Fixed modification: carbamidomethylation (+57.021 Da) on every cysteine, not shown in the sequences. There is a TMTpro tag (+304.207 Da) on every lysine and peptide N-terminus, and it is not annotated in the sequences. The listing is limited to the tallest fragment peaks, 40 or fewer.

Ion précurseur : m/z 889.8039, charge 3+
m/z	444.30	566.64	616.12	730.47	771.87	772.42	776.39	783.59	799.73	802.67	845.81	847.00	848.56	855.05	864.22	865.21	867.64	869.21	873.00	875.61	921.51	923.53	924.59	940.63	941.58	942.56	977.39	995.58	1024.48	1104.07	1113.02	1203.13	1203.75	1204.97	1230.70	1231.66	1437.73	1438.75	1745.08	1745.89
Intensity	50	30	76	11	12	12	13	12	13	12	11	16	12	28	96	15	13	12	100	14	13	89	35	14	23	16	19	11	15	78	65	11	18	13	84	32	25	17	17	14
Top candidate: EVGWVQQVPNTTTPPATLPSSGP, 90%
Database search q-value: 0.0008 | Protein: Cytoglobin (Cygb, Q9CX80) | Protein's organism: Mus musculus | Precursor neutral mass: 2666.390 Da | Order not shown by the fragments: E1-W4, P9-T11, P15-L18, P19-P23
Ion assignments: 444.30 y5, 923.53 y10, 1024.48 y11 +T, 1437.73 y15, 776.39 b4, 875.61 b5 +V, 566.64 b7^2+ +QQ, 1230.70 b8 +V, 616.12 b8^2+, 771.87 b11^2+ +PNT, 1745.08 b13 +TT, 873.00 b13^2+, 921.51 b14^2+ +P, 1113.02 b18^2+, 864.22 b13-H2O^2+, 924.59 y10 13C, 1231.66 b8 13C, 1438.75 y15 13C, 1745.89 b13 13C

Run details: Material from Mus musculus was analysed. Recorded for this sample: material: retina; mixed conditions: nine mouse strains at 4, 12 and 18 months, both sexes, plus pooled carrier channel. Proteins were subjected to digestion with trypsin. MS instrument: Orbitrap Eclipse | fragmentation: CID. Fragments were measured at unit resolution, so match them within 0.5 m/z.